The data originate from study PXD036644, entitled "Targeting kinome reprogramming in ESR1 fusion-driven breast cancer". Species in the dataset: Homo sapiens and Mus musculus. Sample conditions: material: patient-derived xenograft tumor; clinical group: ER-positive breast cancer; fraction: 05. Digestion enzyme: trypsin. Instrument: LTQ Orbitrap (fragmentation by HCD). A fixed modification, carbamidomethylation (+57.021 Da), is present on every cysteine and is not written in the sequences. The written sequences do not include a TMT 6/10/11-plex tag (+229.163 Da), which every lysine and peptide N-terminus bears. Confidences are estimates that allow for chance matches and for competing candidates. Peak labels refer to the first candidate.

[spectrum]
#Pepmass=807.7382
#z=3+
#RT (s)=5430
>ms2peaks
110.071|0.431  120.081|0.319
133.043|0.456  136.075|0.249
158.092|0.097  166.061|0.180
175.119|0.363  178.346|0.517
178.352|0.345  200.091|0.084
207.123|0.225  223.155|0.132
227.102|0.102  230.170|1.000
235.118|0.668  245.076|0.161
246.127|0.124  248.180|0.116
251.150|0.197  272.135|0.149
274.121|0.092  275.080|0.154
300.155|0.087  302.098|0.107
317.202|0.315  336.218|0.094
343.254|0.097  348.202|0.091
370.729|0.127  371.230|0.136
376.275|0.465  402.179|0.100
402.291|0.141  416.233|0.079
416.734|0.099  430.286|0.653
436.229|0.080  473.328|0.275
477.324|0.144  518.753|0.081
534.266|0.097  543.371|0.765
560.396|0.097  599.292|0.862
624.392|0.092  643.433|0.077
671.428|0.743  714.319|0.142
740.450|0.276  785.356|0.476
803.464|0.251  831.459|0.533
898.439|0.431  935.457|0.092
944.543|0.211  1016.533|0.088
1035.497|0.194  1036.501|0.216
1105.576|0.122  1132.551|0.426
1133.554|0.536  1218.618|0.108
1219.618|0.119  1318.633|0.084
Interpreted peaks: y1 at 175.119, y3 at 436.229, y4 at 599.292, y5 at 714.319, y6 at 785.356, y7 at 898.439, y8 at 1035.497, y9 at 1132.551, b1 at 317.202, b2 at 430.286, b3 at 543.371, b4 at 671.428, b5 at 831.459, b6 at 944.543, b8 at 1218.618, y1-NH3 at 158.092, y2-NH3 at 272.135, a2 at 402.291, a4 at 643.433, a5 at 803.464, internal PH-CO at 207.123, internal HL-CO at 223.155, internal PH at 235.118, internal CL-CO at 246.127, internal HL at 251.150, internal CL at 274.121, internal CN at 275.080, internal LAD at 300.155, internal PHL at 348.202, internal LQC at 402.179, internal PHLAD at 534.266, immonium H at 110.071, immonium F at 120.081, immonium C(cam) at 133.043, immonium Y at 136.075, tag ion at 230.170, y8 13C at 1036.501, y9 13C at 1133.554, b8 13C at 1219.618
Best match: SILQCLCNAPHLADYFNR (0.99)
Calculated mass: 2420.1932 Da
Error: -0.2 ppm
Peptide ends: one end was not made by the enzyme